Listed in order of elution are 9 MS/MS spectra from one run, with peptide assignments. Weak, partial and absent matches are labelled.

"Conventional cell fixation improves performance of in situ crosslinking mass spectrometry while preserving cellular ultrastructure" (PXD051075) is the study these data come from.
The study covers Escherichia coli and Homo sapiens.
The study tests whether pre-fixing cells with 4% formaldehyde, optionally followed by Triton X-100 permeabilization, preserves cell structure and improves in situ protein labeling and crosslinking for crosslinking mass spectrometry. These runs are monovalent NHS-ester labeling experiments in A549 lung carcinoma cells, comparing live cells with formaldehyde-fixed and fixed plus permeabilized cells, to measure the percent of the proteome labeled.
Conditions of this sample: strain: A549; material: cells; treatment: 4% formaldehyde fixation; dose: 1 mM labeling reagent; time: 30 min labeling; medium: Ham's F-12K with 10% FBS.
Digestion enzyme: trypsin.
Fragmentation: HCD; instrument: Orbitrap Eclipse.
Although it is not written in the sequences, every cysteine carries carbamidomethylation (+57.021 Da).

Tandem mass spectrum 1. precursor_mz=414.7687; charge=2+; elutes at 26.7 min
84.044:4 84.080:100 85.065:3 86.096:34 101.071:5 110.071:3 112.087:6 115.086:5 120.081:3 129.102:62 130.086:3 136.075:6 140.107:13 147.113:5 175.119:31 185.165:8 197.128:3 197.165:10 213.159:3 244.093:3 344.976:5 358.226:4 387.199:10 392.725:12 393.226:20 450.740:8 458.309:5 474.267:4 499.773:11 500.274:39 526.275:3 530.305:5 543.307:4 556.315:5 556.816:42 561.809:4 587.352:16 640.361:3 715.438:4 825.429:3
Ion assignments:
* 147.113 = y1
* 587.352 = y5
* 129.102 = y1-H2O
* 130.086 = y1-NH3
* 84.044 = immonium Q-NH3
* 84.080 = immonium K-NH3
* 86.096 = immonium L/I
* 101.071 = immonium Q
Best hit: KLQAGK(prop)K - long shot, 30%
Precursor neutral mass: 827.523 Da

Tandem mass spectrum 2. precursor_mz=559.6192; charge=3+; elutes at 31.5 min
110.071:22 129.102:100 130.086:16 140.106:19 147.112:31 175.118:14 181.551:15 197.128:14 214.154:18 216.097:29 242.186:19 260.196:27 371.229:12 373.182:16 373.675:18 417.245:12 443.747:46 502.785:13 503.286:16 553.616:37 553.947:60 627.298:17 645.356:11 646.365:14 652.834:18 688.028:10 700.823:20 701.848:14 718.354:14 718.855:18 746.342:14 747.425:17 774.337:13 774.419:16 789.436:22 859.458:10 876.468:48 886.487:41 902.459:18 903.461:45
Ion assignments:
* 147.112 = y1
* 260.196 = y2
* 789.436 = y6
* 886.487 = y7
* 443.747 = y7(2+)
* 652.834 = y11(2+)
* 718.354 = y12(2+)
* 129.102 = y1-H2O
* 130.086 = y1-NH3
* 242.186 = y2-H2O
* 371.229 = y3-H2O
* 774.337 = b7-NH3
* 700.823 = b12-NH3(2+)
* 214.154 = a2
* 553.616 = parent-H2O(3+)
* 553.947 = parent-NH3(3+)
* 627.298 = int. PSEK(prop)E
* 110.071 = immonium H
* 718.855 = y12(2+) iso1
Best hit: QLMHSGHPSEK(prop)EIK - long shot, 35%
Precursor neutral mass: 1675.836 Da

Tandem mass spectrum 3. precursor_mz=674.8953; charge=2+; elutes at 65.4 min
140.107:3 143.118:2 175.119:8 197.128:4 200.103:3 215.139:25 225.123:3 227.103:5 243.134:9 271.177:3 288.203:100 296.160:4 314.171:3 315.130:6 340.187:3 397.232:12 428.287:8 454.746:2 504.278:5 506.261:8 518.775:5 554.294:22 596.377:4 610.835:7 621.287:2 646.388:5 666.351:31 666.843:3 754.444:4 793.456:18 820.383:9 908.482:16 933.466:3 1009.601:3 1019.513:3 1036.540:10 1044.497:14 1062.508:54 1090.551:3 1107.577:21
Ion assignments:
* 428.287 = y3
* 596.377 = y5
* 754.444 = y7
* 1009.601 = y9
* 227.103 = b2
* 340.187 = b3
Best hit: PELAK(prop)SAPAPKK(prop) - long shot, 30%; else PELAK(prop)SAPAPK(prop)K - long shot, 10%
The doubt is over which residue is modified.
Precursor neutral mass: 1347.776 Da

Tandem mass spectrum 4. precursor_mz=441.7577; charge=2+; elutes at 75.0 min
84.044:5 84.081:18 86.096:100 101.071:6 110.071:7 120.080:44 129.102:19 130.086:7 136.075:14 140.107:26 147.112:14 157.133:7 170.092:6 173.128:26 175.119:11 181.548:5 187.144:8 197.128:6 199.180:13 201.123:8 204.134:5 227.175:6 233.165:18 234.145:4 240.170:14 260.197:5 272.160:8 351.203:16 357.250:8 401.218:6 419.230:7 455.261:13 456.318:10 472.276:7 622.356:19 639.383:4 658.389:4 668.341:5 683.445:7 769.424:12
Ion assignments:
* 147.112 = y1
* 204.134 = y2
* 351.203 = y3
* 622.356 = y5
* 769.424 = y6
* 129.102 = y1-H2O
* 130.086 = y1-NH3
* 233.165 = a2
* 272.160 = int. SK(prop)
* 401.218 = int. FSK(prop)-H2O
* 419.230 = int. FSK(prop)
* 84.081 = immonium K-NH3
* 86.096 = immonium L/I
* 120.080 = immonium F
Best hit: IFSK(prop)FGK - very likely, 90%
Theoretical neutral mass: 881.5011 Da; Precursor neutral mass: 881.501 Da

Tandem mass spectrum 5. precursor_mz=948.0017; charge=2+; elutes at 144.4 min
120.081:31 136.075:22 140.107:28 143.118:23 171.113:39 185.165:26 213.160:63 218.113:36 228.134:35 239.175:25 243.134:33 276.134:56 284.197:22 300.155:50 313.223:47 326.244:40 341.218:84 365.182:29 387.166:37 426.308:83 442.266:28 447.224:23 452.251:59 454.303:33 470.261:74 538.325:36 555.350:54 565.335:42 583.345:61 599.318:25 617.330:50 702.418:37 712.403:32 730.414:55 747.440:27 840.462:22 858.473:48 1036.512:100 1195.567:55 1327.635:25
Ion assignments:
* 1036.512 = y8
* 1327.635 = y10
* 213.160 = b2
* 326.244 = b3
* 185.165 = a2
* 120.081 = immonium F
* 136.075 = immonium Y
Best hit: IVILEYQPSKNMFEK(prop) - long shot, 25%; else IVILEYQPSK(prop)NMFEK - long shot, 10%
The doubt is over which residue is modified.
Precursor neutral mass: 1893.989 Da

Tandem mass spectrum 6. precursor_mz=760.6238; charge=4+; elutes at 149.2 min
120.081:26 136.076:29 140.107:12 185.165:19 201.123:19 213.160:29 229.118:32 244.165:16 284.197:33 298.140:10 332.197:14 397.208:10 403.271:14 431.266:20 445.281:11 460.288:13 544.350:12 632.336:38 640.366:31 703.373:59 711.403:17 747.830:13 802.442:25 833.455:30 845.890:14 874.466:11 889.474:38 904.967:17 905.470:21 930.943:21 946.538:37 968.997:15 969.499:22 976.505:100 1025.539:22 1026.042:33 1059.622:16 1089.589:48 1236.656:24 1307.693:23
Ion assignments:
* 244.165 = y2
* 640.366 = y6
* 711.403 = y7
* 874.466 = y8
* 747.830 = b12(2+)
* 845.890 = b14(2+)
* 930.943 = b16(2+)
* 120.081 = immonium F
* 136.076 = immonium Y
Best hit: YQCVKLN(deam)DGHFMPVLGFGTYAPAEVPK - likely, 65%; else YQ(deam)CVKLNDGHFMPVLGFGTYAPAEVPK - long shot, 15%
The doubt is over which residue is modified.
Precursor neutral mass: 3038.466 Da

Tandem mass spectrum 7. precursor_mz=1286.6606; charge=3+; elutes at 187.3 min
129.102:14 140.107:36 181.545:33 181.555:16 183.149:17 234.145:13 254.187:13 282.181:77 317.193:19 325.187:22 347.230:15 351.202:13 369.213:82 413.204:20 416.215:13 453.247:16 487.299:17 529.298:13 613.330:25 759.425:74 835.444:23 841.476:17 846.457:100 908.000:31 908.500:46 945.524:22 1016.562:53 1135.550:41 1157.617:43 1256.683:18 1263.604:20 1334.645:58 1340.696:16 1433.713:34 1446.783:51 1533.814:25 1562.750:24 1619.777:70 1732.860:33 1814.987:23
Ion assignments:
* 234.145 = y2
* 347.230 = y3
* 759.425 = y7
* 846.457 = y8
* 945.524 = y9
* 1016.562 = y10
* 1446.783 = y14
* 1533.814 = y15
* 1814.987 = y17
* 908.000 = y17(2+)
* 1340.696 = b13
* 129.102 = y1-H2O
* 325.187 = int. PVQ
* 351.202 = int. PK(prop)S-H2O
* 369.213 = int. PK(prop)S
* 413.204 = int. PSLD
* 453.247 = int. PVQQ
* 613.330 = int. PK(prop)SPF
* 908.500 = y17(2+) iso1
Best hit: YTPVQQGPVGVN(deam)VTYGGDPIPK(prop)SPFSVAVSPSLDLSK - long shot, 25%; else YTPVQQ(deam)GPVGVNVTYGGDPIPK(prop)SPFSVAVSPSLDLSK - long shot, 10%; else YTPVQ(deam)QGPVGVNVTYGGDPIPK(prop)SPFSVAVSPSLDLSK - long shot, 5%
Precursor neutral mass: 3856.960 Da

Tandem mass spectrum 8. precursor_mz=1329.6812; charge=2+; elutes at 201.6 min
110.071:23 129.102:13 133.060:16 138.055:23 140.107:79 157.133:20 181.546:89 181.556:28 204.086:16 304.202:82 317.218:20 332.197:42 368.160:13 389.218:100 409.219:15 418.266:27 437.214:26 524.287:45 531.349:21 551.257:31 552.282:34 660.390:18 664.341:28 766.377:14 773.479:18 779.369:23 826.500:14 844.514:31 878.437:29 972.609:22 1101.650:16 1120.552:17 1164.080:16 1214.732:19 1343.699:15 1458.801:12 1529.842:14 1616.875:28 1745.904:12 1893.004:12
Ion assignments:
* 317.218 = y3
* 418.266 = y4
* 531.349 = y5
* 660.390 = y6
* 773.479 = y7
* 844.514 = y8
* 972.609 = y9
* 1101.650 = y10
* 1214.732 = y11
* 1458.801 = y13
* 1529.842 = y14
* 1616.875 = y15
* 1745.904 = y16
* 1164.080 = y21(2+)
* 332.197 = b2
* 389.218 = b3
* 552.282 = b4
* 766.377 = b6
* 129.102 = y1-H2O
* 826.500 = y8-H2O
* 157.133 = a1
* 304.202 = a2
* 524.287 = a4
* 368.160 = int. FGY
Best hit: K(prop)FGYVDFESAEDLEKALELTGLK - very likely, 85%
Theoretical neutral mass: 2657.3476 Da; Precursor neutral mass: 2657.348 Da

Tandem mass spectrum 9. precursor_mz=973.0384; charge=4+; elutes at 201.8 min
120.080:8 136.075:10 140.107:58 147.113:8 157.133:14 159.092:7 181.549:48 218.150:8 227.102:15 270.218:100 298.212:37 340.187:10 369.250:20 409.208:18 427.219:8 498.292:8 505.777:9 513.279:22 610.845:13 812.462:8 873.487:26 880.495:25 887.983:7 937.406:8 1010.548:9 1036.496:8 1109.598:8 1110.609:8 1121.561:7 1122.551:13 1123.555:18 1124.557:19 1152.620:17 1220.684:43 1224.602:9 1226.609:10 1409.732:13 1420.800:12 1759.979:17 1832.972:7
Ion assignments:
* 147.113 = y1
* 218.150 = y2
* 873.487 = y8
* 1010.548 = y9
* 505.777 = y9(2+)
* 1220.684 = y11
* 610.845 = y11(2+)
* 1420.800 = y13
* 1759.979 = y16
* 880.495 = y16(2+)
* 298.212 = b2
* 369.250 = b3
* 498.292 = b4
* 887.983 = b15(2+)
* 157.133 = a1
* 270.218 = a2
* 227.102 = int. PE
* 340.187 = int. EIP
* 427.219 = int. PEIS
Best hit: K(prop)IAELEMGLLHLQQNIEIPEISLPIHPMITNVAK - toss-up, 40%
Precursor neutral mass: 3888.124 Da